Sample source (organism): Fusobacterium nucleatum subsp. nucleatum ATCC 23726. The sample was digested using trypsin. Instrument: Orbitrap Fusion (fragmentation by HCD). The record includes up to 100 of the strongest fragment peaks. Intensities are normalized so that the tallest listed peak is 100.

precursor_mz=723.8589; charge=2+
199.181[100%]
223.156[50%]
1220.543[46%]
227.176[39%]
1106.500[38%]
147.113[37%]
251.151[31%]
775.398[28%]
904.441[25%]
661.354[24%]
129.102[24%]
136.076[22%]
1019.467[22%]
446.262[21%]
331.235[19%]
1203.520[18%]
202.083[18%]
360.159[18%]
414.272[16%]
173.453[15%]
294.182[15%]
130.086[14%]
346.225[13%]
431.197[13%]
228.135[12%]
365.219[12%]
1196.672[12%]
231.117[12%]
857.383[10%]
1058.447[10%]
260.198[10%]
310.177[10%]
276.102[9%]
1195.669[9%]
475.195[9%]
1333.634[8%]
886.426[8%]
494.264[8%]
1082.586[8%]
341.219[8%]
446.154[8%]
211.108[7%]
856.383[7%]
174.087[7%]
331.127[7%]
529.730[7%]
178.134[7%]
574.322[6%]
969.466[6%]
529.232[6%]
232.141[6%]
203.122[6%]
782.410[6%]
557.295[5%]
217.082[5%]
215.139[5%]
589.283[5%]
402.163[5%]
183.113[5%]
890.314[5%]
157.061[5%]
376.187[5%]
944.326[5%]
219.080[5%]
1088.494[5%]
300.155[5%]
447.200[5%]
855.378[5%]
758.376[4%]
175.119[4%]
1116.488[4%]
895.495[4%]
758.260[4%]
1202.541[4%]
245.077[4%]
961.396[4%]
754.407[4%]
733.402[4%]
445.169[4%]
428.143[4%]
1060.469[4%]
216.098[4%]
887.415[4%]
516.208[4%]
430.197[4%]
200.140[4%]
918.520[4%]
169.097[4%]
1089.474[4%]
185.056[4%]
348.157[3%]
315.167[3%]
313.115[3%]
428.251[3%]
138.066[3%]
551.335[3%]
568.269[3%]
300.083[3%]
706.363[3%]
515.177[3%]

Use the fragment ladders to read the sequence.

For precursor m/z 723.8589 and charge 2+: neutral mass 1445.703 Da.

The y ions, taken from the C-terminus, build up from water plus a proton (19.018):
y1 147.113: +128.095 = K
y2 260.198: +113.085 = L/I
y3 331.235: +71.037 = A
y4 446.262: +115.027 = D
y5 574.322: +128.060 = Q
y6 661.354: +87.032 = S
y7 775.398: +114.044 = N
y8 904.441: +129.043 = E
y9 1019.467: +115.026 = D
y10 1106.500: +87.033 = S
y11 1220.543: +114.043 = N
y12 1333.634: +113.091 = L/I
Step from the final y ion to the whole peptide (MH+): 113.08 = L/I

b series, N-terminal residue first, counted from a proton (1.007):
b2 227.176: +226.169 = tentatively L/I + L/I
b3 341.219: +114.043 = N
b4 428.251: +87.032 = S
b ion 1116.488: +688.237 = an unresolved gap
Taking water and the last b ion from MH+ leaves 312.21 = tentatively R + R

matched_peptide = ILNSDENSQDALK; calculated_mass = 1445.700 Da. The ladders do not distinguish L from I.

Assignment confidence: near certain
Explained peaks:
- a2, 199.181
- y11, 1220.543
- b2, 227.176
- y10, 1106.500
- y1, 147.113
- y7, 775.398
- y8, 904.441
- y6, 661.354
- y1-H2O, 129.102
- y9, 1019.467
- y4, 446.262
- y3, 331.235
- y11-NH3, 1203.520
- internal NS, 202.083
- y1-NH3, 130.086
- internal LN, 228.135
- y2, 260.198
- y12, 1333.634
- y8-H2O, 886.426
- b3, 341.219
- internal NSDE, 446.154
- internal NS-CO, 174.087
- internal ENS, 331.127
- y5, 574.322
- y5-NH3, 557.295
- internal DE-CO, 217.082
- internal SQDA, 402.163
- y10-H2O, 1088.494
- internal DAL, 300.155
- y7-NH3, 758.376
- b10, 1116.488
- y11-H2O, 1202.541
- internal DE, 245.077
- internal NSQD, 445.169
- internal SQ, 216.098
- y8-NH3, 887.415
- internal LNSD, 430.197
- internal LN-CO, 200.140
- y10-NH3, 1089.474
- internal LNS, 315.167
- internal ENS-H2O, 313.115
- b4, 428.251
Likely co-fragmented peptide: HIITSTIEHPAVK (2+), giving b2 251.151, y4 414.272, y5 551.335, b8 895.495, y10 1082.586, y11 1195.669